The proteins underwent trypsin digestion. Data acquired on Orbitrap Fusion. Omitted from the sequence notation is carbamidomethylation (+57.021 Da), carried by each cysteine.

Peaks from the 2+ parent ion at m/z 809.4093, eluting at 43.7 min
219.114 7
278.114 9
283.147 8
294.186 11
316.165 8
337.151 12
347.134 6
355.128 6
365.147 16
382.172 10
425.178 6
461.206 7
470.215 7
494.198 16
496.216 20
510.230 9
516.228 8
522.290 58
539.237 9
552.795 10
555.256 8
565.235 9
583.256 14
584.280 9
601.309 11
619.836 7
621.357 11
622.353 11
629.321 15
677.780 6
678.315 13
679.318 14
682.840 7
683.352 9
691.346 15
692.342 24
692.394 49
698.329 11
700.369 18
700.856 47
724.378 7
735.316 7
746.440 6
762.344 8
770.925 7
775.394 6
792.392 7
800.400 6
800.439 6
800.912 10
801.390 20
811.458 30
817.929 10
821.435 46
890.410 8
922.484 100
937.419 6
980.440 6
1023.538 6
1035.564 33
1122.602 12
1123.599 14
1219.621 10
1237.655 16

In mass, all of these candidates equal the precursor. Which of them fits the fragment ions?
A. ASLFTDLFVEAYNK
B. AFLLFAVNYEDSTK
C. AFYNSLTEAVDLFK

C
Matched ions (b and y): 0 for A, 2 for B and 12 for C.

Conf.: almost certain, 99%
Labelled peaks: 294.186 = y2, 522.290 = y4, 621.357 = y5, 692.394 = y6, 821.435 = y7, 922.484 = y8, 1035.564 = y9, 1122.602 = y10, 219.114 = b2, 382.172 = b3, 496.216 = b4, 583.256 = b5, 552.795 = y10-H2O++, 1219.621 = y11-NH3, 691.346 = y12-H2O++, 565.235 = b5-H2O, 678.315 = b6-H2O, 679.318 = b6-NH3, 980.440 = b9-NH3, 555.256 = a5, 800.400 = precursor-H2O++, 278.114 = internal YN, 347.134 = internal YNS-H2O, 365.147 = internal YNS, 425.178 = internal FYN, 1123.599 = y10 isotope